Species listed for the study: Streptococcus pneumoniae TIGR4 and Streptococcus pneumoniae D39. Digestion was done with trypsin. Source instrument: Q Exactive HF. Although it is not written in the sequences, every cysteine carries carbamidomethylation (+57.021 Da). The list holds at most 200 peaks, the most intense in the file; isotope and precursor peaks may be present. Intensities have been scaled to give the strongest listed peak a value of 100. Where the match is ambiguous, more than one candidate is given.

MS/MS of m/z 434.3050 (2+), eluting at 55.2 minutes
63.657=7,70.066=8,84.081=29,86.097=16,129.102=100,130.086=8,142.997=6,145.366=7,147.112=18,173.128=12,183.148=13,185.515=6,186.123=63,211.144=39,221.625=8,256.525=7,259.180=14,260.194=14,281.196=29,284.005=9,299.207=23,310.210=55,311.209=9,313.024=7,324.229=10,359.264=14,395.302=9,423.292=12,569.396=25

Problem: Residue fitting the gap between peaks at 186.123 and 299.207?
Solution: The difference is 113.084, which corresponds to leucine or isoleucine (L/I), residue mass 113.084.

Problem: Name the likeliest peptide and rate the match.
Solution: GKIPLVIK, probability 98%

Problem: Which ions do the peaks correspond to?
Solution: 70.066 immonium P, 84.081 immonium K-NH3, 86.097 immonium L/I, 129.102 y1-H2O, 130.086 y1-NH3, 147.112 y1, 186.123 b2, 260.194 y2, 281.196 b3-H2O, 299.207 b3, 310.210 int. PLV, 324.229 int. IPL, 359.264 y3, 423.292 int. IPLV, 569.396 y5